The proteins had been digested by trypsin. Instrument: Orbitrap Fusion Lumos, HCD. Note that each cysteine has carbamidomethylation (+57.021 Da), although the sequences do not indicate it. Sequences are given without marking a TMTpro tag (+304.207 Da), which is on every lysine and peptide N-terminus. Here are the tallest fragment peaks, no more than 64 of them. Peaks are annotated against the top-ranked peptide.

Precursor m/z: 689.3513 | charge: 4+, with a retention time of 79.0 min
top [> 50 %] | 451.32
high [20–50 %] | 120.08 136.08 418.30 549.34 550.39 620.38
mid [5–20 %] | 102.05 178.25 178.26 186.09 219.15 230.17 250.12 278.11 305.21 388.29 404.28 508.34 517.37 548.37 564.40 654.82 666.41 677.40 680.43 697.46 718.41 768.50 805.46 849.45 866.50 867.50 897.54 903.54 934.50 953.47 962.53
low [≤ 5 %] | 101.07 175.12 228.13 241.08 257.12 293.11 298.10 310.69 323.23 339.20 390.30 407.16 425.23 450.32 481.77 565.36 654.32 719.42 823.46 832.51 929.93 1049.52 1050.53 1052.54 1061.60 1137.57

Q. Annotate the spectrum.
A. {"y1 +K": 451.32, "y2 +V": 550.39, "y3 +F": 697.46, "y4 +A": 768.50, "y5 +E": 897.54, "b1 +L": 418.30, "b2 +M": 549.34, "b3 +A": 620.38, "b4 +G": 677.40, "b5 +Q": 805.46, "b6 +E": 934.50, "b7 +D": 1049.52, "y3-NH3": 680.43, "a1": 390.30, "GQ internal": 186.09, "IN internal": 228.13, "NY-CO internal": 250.12, "AGQ internal": 257.12, "NY internal": 278.11, "YE internal": 293.11, "NYE internal": 407.16, "imm. Q": 101.07, "imm. E": 102.05, "imm. F": 120.08, "imm. Y": 136.08, "intact tag": 305.21, "b7 iso1": 1050.53}

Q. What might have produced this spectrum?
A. LMAGQEDSNGCINYEAFVK, near certain, 99%

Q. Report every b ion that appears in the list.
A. b1, b2, b3, b4, b5, b6 and b7.

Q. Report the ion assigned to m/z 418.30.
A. The peak at m/z 418.30 is the ion b1, which here means the first residue (L), charge 1+.

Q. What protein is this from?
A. Myosin light chain 3 (Myl3, P09542), residues 181 to 199.

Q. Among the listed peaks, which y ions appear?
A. y1, y2, y3, y4 and y5.